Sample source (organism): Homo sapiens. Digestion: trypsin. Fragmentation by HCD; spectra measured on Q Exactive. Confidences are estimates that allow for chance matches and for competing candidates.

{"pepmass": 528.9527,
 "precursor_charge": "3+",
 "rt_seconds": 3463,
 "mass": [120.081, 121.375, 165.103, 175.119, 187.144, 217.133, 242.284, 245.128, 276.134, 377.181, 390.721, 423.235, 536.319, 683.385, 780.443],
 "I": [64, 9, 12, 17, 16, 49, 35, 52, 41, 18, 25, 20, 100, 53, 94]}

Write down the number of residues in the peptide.
Number of residues: 13.

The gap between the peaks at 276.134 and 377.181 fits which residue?
gap=101.047; residue=threonine (T); residue mass=101.048

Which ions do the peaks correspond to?
y4+ at 536.319, y6+ at 780.443, Imm-F at 120.081, y5+ at 683.385, internal-PF at 245.128, internal-PF-CO at 217.133, b2+ at 276.134, y6++ at 390.721, y3+ at 423.235, b3+ at 377.181, y1+ at 175.119

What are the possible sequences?
FQTIDLSPFLFTR - very high

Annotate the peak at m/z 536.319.
The peak at m/z 536.319 belongs to y4+, i.e. the last 4 residues (LFTR), charge 1+.